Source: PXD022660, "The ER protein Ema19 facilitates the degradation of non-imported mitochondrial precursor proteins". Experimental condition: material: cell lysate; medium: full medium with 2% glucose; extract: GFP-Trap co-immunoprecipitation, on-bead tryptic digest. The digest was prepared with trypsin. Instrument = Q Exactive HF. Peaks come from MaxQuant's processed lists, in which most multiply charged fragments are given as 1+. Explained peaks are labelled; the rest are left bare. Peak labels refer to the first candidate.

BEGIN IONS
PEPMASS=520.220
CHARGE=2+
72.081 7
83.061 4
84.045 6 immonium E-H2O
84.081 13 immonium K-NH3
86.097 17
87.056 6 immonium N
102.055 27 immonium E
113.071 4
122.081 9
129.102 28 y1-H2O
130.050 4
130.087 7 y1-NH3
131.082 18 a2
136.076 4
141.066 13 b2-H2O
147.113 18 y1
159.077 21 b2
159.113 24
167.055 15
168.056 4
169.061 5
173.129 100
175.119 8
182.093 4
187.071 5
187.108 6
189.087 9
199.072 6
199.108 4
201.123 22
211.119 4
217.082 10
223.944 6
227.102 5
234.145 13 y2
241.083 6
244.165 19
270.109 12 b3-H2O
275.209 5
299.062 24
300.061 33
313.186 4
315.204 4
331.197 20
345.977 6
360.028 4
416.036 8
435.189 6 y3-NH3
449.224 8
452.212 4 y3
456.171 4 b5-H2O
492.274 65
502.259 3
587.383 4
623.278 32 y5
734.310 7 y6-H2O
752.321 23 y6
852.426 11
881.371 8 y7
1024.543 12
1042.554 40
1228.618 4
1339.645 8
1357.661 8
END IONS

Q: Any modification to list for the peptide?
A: Yes. Modification list: dioxidation on W7.

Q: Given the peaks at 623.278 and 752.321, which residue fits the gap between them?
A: The gap is 129.043, which matches glutamate (E), residue mass 129.043.

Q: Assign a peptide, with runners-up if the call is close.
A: ASEEGNW(diox)SK
Confidence: 0.90
Next best: none

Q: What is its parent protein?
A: Methionine--tRNA ligase, cytoplasmic (MES1, P00958, Saccharomyces cerevisiae), residues 400 to 408.

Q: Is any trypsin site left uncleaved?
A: None.